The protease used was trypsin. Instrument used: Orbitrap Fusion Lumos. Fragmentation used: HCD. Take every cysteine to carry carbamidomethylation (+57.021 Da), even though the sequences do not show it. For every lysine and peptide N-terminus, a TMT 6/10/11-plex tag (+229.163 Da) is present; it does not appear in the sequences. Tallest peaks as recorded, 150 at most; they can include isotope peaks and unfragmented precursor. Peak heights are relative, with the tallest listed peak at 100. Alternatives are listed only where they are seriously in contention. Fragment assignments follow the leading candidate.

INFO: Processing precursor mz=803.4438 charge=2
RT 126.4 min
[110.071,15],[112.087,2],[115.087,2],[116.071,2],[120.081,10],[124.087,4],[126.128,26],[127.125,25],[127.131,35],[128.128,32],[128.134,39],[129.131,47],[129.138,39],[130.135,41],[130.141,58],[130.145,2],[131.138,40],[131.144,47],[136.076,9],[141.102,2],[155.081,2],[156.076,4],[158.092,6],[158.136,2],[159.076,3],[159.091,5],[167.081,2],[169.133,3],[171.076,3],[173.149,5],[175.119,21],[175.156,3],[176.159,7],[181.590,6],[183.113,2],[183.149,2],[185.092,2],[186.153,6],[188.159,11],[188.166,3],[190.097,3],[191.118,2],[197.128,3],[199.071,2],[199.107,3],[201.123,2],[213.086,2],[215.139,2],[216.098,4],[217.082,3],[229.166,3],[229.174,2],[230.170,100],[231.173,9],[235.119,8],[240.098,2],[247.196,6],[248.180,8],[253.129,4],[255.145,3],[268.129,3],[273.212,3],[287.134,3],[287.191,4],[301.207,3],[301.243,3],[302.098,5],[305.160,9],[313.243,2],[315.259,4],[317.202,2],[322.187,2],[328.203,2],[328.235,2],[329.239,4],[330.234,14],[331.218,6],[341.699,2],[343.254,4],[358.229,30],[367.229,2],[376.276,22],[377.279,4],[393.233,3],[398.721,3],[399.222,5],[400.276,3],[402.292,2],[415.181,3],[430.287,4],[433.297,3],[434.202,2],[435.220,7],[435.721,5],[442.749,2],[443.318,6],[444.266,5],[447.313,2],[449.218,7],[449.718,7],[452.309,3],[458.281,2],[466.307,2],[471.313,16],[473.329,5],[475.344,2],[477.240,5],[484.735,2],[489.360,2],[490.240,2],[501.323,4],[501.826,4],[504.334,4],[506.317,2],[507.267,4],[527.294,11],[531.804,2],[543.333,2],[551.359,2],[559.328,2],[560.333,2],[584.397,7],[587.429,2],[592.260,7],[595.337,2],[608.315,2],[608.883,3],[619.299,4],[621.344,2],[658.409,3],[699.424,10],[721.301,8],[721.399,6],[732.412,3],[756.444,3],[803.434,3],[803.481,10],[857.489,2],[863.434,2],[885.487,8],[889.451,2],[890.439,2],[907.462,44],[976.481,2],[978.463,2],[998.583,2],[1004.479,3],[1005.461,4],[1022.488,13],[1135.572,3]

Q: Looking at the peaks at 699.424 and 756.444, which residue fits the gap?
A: The step is 57.020; glycine (G) has residue mass 57.021 and matches it.

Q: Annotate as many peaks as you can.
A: y1 = 175.119 | y2 = 322.187 | y5 = 507.267 | y6 = 608.315 | y7 = 721.399 | y9 = 907.462 | y10 = 1022.488 | y11 = 1135.572 | b1 = 358.229 | b2 = 471.313 | b3 = 584.397 | b4 = 699.424 | b5 = 756.444 | b6 = 885.487 | y1-NH3 = 158.092 | y2-NH3 = 305.160 | y5-NH3 = 490.240 | y9-H2O = 889.451 | y9-NH3 = 890.439 | y10-H2O = 1004.479 | y10-NH3 = 1005.461 | a1 = 330.234 | a2 = 443.318 | a6 = 857.489 | internal TGG = 216.098 | internal TGGA = 287.134 | internal N[+0.9840]GE = 302.098 | internal ILN[+0.9840]G = 399.222 | internal LN[+0.9840]GE = 415.181 | R-NH3 immonium = 112.087 | F immonium = 120.081 | intact tag = 230.170 | tag reporter = 126.128 | tag reporter = 127.125 | tag reporter = 127.131 | tag reporter = 128.128 | tag reporter = 128.134 | tag reporter = 129.131 | tag reporter = 129.138 | tag reporter = 130.135 | tag reporter = 130.141 | tag reporter = 130.145 | tag reporter = 131.138 | tag reporter = 131.144 | intact tag 13C = 231.173

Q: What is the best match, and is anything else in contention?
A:
#1 QILN[+0.9840]GELTGGAFR (99%)

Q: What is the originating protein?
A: Oxysterol-binding protein (A0A4X1UCS2), residues 573 to 585 (shared; other genes: 10).

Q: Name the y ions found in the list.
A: y1, y2, y5, y6, y7, y9, y10 and y11.